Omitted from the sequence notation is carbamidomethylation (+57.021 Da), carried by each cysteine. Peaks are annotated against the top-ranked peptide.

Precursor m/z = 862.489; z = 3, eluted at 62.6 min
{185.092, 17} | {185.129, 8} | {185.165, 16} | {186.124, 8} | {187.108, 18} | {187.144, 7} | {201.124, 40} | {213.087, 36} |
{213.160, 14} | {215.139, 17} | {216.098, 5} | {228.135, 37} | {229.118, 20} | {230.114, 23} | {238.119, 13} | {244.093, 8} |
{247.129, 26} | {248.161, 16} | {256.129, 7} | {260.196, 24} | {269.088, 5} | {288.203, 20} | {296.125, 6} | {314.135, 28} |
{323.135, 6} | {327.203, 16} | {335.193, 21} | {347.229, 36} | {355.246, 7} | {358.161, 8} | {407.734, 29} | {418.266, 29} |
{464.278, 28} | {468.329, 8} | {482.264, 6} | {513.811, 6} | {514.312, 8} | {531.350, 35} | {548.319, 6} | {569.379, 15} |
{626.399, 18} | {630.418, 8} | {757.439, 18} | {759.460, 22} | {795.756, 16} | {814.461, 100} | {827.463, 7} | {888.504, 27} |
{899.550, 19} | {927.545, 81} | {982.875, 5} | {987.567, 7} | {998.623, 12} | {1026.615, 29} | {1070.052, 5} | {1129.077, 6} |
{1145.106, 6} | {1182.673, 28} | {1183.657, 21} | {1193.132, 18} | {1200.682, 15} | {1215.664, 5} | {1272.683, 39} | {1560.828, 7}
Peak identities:
internal-LA: 185.129
internal-VI-CO: 185.165
internal-VS: 187.108
internal-IT-CO: 187.144
y4-NH3++: 201.124
internal-VI: 213.160
internal-IT: 215.139
internal-VE: 229.118
y2: 260.196
y3: 347.229
b3: 355.246
internal-VEE: 358.161
b8++: 407.734
y4: 418.266
b9++: 464.278
b4: 468.329
b10++: 513.811
y5: 531.350
b11-H2O++: 548.319
b5: 569.379
b6: 626.399
y6: 630.418
b7: 757.439
y7: 759.460
b8: 814.461
y8: 888.504
a9: 899.550
b9: 927.545
y9: 987.567
a10: 998.623
b10: 1026.615
b12-H2O: 1182.673
b12-NH3: 1183.657
b12: 1200.682
y11: 1215.664
y12: 1272.683
Best match: RVVITGMGIVSSIGNNVEEVLASLK (firm, 99%)
Chemical formula: C112H197N31O36S
Monoisotopic mass: 2584.4258 Da
Matched intensity: 68%
Backbone bonds with an ion: 19 of 24
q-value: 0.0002
Measured neutral mass: 2584.445 Da

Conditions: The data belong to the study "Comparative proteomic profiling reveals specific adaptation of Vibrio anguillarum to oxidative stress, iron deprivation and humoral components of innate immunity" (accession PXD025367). Sample: Vibrio anguillarum. Digestion: trypsin. MS instrument: Q Exactive | fragmentation: HCD.